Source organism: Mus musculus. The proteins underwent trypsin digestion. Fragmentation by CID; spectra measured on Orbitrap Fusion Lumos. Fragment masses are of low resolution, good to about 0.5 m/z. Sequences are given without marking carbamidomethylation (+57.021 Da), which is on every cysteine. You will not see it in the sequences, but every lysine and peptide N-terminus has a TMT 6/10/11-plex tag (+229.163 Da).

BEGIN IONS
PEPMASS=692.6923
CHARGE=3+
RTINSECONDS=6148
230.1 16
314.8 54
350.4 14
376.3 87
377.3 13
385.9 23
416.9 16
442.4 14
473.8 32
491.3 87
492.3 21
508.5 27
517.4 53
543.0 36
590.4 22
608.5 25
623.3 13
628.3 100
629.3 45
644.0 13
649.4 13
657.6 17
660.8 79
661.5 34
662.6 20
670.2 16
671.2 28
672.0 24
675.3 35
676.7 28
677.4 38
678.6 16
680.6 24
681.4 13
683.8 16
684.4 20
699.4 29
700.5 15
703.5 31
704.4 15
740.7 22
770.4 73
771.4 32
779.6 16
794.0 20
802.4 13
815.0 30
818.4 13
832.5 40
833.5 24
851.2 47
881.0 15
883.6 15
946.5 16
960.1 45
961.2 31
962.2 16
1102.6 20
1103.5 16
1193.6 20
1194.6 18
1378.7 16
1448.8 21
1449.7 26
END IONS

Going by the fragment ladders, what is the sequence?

The precursor appears at m/z 692.6923 with charge 3+; its neutral mass is 2075.055 Da.

From the C-terminus, the y series, with water plus one proton (19.018) as its origin:
y1 376.3: +357.3 = K(+229.16)
y2 491.3: +115.0 = D
y3 628.3: +137.0 = H
y4 699.4: +71.1 = A
y5 770.4: +71.0 = A
y6 883.6: +113.2 = L/I
What remains between the final y ion and the whole peptide (MH+)? 1192.5 = an unread stretch

The b-ion series, read from the N-terminus, with a start of 1.007 (one proton):
b ion 590.4: +589.4 = an unread stretch
b ion 703.5: +113.1 = L/I
b ion 832.5: +129.0 = E
b ion 946.5: +114.0 = N
b ion 1193.6: +247.1 = a gap (could be C(+57.02) + S, in either order)
b ion 1448.8: +255.2 = a gap (could be R + V, in either order)
Going from the last b ion to the whole peptide (MH+ minus water): 609.3 = an unread stretch

So far the sequence reads (589.4 Da)LEN(247.1 Da)LAAHDK, with masses in place of the unread parts. L is written for L/I.

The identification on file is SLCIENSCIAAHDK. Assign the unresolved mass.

589.4: [TMT6plex]-SLC[Carbamidomethyl], 589.310 by calculation
247.1: SC[Carbamidomethyl], 247.063 by calculation
Its calculated mass is 2075.055 Da, and the precursor gives 2075.055.

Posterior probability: 0.99
Ions assigned: y3++ (314.8); y4++ (350.4); y1 (376.3); y1 13C (377.3); y5++ (385.9); b5++ (416.9); y6++ (442.4); b6++ (473.8); y2 (491.3); y2 13C (492.3); b7++ (517.4); b3 (590.4); y3 (628.3); y3 13C (629.3); y4 (699.4); y4 13C (700.5); b4 (703.5); b4 13C (704.4); y5 (770.4); y5 13C (771.4); y12-H2O++ (815.0); b5 (832.5); b5 13C (833.5); b13++ (851.2); y6 (883.6); b6 (946.5); b8 (1193.6); b8 13C (1194.6); b11 (1448.8)